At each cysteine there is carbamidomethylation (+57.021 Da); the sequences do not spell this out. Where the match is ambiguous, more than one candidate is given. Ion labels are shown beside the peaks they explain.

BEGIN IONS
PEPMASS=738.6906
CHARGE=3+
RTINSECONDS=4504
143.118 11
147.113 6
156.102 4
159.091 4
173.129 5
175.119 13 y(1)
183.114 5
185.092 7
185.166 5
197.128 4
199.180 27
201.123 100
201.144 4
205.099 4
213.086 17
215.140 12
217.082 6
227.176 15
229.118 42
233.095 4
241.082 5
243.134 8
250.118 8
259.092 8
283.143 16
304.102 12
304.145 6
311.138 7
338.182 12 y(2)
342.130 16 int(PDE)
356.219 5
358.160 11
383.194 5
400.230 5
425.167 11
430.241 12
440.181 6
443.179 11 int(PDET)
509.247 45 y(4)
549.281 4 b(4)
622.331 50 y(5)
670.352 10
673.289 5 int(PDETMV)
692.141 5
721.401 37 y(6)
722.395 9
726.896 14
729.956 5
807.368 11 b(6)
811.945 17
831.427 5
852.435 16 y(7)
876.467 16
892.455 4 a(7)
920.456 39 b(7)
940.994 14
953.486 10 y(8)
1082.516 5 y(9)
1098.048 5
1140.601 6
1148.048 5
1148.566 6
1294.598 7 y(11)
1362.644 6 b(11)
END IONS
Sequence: KCFIEEIPDETMVIGNYR
Reliability: 0.99
Also possible: none in contention
Molecular formula: C97H152N24O31S2 | Error: +0.1 ppm | Backbone bonds with an ion: 11 of 17 | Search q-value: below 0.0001 | Protein match: Transmembrane emp24 domain-containing protein 9 (TMED9, Q3T133) | Precursor neutral mass: 2213.050 Da | Stretches of unproven order: K1-I4, P8-D9, G15-N16

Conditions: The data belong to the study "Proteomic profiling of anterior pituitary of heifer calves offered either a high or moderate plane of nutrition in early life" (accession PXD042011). Source species: Bos taurus. The sample: material: anterior pituitary; time: 21 weeks of age. The proteins had been digested by trypsin. Run on Q Exactive HF, fragmented with HCD.